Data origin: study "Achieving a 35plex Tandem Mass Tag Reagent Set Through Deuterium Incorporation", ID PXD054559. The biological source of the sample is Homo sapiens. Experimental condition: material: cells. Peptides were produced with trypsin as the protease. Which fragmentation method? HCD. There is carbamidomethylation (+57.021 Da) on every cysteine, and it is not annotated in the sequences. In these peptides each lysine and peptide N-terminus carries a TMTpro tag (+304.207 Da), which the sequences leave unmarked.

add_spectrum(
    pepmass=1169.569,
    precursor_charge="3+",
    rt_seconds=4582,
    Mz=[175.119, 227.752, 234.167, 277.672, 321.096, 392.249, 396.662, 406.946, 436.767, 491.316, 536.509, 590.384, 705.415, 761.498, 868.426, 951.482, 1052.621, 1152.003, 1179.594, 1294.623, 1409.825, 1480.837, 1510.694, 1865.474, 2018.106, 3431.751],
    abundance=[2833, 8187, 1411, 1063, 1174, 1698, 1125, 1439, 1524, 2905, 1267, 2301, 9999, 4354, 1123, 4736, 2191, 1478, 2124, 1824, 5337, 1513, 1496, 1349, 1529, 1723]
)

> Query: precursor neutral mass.
3505.685 Da [(m/z − 1.00728) × 3].

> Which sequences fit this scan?
SVVDMDLDDTDDGDDNAPLFYQPGKR
Confidence: 99%
Could also be: none in contention

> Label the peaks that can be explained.
175.119 = y1; 392.249 = b1; 436.767 = y5-NH3 2+; 491.316 = b2; 590.384 = b3; 705.415 = b4; 761.498 = y4; 951.482 = b6; 1052.621 = y6; 1179.594 = b8; 1294.623 = b9; 1409.825 = y9; 1510.694 = b11